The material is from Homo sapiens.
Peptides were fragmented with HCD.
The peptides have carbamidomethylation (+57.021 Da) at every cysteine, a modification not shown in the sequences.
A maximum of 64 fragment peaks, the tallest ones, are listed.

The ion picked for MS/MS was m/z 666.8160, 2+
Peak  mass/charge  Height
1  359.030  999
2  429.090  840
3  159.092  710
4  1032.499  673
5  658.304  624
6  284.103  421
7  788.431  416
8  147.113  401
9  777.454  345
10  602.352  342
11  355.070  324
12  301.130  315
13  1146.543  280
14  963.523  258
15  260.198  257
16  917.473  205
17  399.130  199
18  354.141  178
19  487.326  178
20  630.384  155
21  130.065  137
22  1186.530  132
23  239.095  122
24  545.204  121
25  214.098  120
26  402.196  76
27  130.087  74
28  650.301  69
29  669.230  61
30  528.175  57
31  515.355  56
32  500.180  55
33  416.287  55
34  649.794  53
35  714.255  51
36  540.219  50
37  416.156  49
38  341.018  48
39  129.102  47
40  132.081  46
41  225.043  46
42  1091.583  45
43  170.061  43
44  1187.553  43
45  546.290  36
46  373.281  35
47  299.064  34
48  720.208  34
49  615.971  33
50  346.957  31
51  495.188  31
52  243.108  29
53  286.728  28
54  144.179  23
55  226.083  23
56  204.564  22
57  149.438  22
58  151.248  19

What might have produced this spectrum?
WNDEWDNLIK (prob. 99%)

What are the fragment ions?
129.10 -> y1-H2O | 130.09 -> y1-NH3 | 147.11 -> y1 | 159.09 -> imm. W | 260.20 -> y2 | 284.10 -> b2-NH3 | 301.13 -> b2 | 373.28 -> y3 | 399.13 -> b3-NH3 | 416.16 -> b3 | 487.33 -> y4 | 528.18 -> b4-NH3 | 545.20 -> b4 | 602.35 -> y5 | 658.30 -> precursor-NH3 2+ | 714.26 -> b5-NH3 | 788.43 -> y6 | 917.47 -> y7 | 1032.50 -> y8 | 1146.54 -> y9 | 1186.53 -> b9

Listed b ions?
b2, b3, b4 and b9.

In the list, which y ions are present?
y1, y2, y3, y4, y5, y6, y7, y8 and y9.

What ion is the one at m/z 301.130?
The ion b2 gives the peak at m/z 301.130; it corresponds to the first 2 residues (WN), charge 1+.

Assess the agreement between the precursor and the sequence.
A theoretical m/z of 666.8146 puts the error at +2.1 ppm.